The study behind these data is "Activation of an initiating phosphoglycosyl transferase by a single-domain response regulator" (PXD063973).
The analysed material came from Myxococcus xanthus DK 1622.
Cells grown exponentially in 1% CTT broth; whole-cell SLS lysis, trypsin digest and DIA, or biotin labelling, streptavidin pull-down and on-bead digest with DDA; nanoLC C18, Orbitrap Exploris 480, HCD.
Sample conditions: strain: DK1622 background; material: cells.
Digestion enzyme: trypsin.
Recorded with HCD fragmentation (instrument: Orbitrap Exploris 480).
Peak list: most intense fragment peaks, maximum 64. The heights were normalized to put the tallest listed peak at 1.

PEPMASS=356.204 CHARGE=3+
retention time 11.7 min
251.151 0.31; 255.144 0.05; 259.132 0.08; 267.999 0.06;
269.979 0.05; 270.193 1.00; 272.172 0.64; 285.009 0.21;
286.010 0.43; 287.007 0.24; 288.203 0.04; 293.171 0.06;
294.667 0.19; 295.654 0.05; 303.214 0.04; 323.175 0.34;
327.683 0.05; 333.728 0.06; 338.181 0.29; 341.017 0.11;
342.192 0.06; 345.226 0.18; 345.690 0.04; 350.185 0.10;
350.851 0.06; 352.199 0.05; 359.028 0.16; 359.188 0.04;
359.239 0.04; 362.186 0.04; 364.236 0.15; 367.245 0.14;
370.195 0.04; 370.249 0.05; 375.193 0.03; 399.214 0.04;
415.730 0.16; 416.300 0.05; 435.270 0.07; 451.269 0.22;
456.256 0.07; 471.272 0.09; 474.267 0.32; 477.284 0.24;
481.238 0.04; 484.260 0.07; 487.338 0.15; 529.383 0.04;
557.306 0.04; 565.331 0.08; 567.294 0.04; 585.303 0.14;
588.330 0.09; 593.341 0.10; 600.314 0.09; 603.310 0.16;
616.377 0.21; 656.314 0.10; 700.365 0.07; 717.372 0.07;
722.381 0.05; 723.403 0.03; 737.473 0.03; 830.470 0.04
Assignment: RLPPEEVAR - 99%
Monoisotopic mass: 1065.5931 Da
Intensity explained: 27%
Bonds covered: 5 of 8
Protein match: Twitching mobility protein (pilT, Q1DAU3)
Protein's organism: Myxococcus xanthus
Measured neutral mass: 1065.590 Da
Fragment annotation:
270.193  b2
474.267  y4
345.226  y3
603.310  y5
585.303  y5-H2O
367.245  b3
593.341  b5
700.365  y6
456.256  y4-H2O
722.381  b6
399.214  y7++
Probably co-isolated: THLEHIYR [z=3] - y2 338.181, b3 352.199, y3 451.269, b4 481.238, y5 717.372